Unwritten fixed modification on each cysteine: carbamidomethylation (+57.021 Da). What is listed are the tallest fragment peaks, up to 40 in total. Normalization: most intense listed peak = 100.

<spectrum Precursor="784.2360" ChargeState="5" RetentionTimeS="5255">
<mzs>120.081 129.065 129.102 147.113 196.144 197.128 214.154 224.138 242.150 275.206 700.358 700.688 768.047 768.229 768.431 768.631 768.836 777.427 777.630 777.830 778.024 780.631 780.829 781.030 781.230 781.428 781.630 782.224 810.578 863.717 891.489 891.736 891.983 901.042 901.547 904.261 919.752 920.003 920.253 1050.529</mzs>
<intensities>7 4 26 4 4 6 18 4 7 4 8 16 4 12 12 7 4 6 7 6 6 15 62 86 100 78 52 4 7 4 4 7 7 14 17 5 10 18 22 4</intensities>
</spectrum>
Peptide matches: {"QIILEKEETEELKRFDDPGLMLM(ox)GFKPLVLLKK": 0.35, "QIILEKEETEELKRFDDPGLM(ox)LMGFKPLVLLKK": 0.25, "none of these": 0.40}
Positional isomers that this scan does not fully resolve.
Peak labels, assuming the first: parent-NH3^5 iso2 at 781.230, parent-NH3^5 iso1 at 781.030, parent-NH3^5 iso3 at 781.428, parent-NH3^5 at 780.829, y(1)-H2O at 129.102, a(2) at 214.154, y(16)++ iso1 at 901.547, parent-H2O^5 at 780.631, y(16)++ at 901.042, y(7) at 810.578, b(2) at 242.150, immonium F at 120.081, b(17)-NH3++ at 1050.529, y(1) at 147.113, b(2)-H2O at 224.138, y(2) at 275.206

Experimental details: Organism(s): Homo sapiens. Recorded for this sample: extract: whole proteome; method: triplex SILAC (light/medium/heavy), basic reversed-phase fractionation, Q Exactive; silac mix: light lenalidomide 1 uM, medium lenalidomide 10 uM, heavy DMSO; fraction: 09. The protein sample was treated with trypsin for digestion. The spectra were recorded with HCD fragmentation.